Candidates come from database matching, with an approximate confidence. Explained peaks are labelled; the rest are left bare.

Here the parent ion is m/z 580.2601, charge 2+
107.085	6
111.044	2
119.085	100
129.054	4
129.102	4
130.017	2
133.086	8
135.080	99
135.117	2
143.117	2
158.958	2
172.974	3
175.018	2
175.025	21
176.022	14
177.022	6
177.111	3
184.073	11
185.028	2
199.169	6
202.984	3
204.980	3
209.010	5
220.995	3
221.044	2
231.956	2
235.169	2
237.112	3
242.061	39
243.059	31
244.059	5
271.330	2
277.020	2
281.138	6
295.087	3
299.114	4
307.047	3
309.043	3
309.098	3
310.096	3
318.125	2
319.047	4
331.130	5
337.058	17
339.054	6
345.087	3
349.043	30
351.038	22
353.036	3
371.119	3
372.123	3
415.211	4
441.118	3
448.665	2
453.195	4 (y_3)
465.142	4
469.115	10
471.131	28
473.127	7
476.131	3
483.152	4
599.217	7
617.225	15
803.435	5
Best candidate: DYESLVM[Oxidation]MR
Estimated confidence: very low, 35%
Next best: DYESLVMM[Oxidation]R - very low, 25%
The doubt is over which residue is modified.

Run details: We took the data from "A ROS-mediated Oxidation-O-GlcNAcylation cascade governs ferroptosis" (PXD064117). Species sampled: Homo sapiens. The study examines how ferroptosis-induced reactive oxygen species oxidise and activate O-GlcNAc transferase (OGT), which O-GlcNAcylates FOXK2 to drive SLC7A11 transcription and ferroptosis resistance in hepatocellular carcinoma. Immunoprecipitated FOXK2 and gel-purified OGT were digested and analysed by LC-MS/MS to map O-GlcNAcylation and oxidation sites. Sample details: material: gel band of OGT protein; extract: SDS-PAGE in-gel trypsin digest. Proteins were proteolysed with trypsin. MS/MS on Orbitrap Fusion Lumos, fragmentation by HCD.